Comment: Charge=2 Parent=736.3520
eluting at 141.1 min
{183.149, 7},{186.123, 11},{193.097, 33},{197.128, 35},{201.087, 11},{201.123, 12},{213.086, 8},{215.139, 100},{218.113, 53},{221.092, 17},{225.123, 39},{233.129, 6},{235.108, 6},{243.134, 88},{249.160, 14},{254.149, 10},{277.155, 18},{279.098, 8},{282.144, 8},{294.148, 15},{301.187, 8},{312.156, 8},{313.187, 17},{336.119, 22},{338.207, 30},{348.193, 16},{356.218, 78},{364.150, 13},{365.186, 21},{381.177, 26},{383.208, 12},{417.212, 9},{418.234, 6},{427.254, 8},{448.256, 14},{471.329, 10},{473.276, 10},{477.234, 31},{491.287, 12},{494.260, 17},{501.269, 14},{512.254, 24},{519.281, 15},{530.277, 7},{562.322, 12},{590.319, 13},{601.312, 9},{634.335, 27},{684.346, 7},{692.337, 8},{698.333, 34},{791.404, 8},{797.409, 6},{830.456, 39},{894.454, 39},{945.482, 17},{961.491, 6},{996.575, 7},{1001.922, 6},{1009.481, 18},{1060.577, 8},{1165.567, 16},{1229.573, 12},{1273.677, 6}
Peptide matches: {"ELGYDPVWFAM(+15.99)K": "99%"}
Modifications: oxidation on M11
Calculated monoisotopic mass: 1470.6853 Da
Share of listed intensity explained: 48%
Bond coverage: 8 of 11
Residues the ladder does not order: E1-L2, G3-Y4, M11-K12
Fragment annotation: a(2) 215.139 | b(2)-H2O 225.123 | b(2) 243.134 | b(3)-H2O 282.144 | y(2) 294.148 | y(3)-CH4SO 301.187 | internal DPV 312.156 | internal GYD 336.119 | y(3) 365.186 | internal PVW 383.208 | y(4)-CH4SO 448.256 | y(4) 512.254 | internal PVWF 530.277 | internal PVWFA 601.312 | y(5)-CH4SO 634.335 | y(5) 698.333 | y(6) 797.409 | y(7)-CH4SO 830.456 | y(7) 894.454 | y(8)-CH4SO 945.482 | y(8) 1009.481 | y(10)-CH4SO 1165.567 | y(10) 1229.573

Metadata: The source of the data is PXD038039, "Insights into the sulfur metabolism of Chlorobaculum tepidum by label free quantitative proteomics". The sample was obtained from Chlorobaculum tepidum TLS. Sample conditions: material: whole cell lysate; time: 40 hours post incubation. The protease used was trypsin. The data were collected using HCD fragmentation.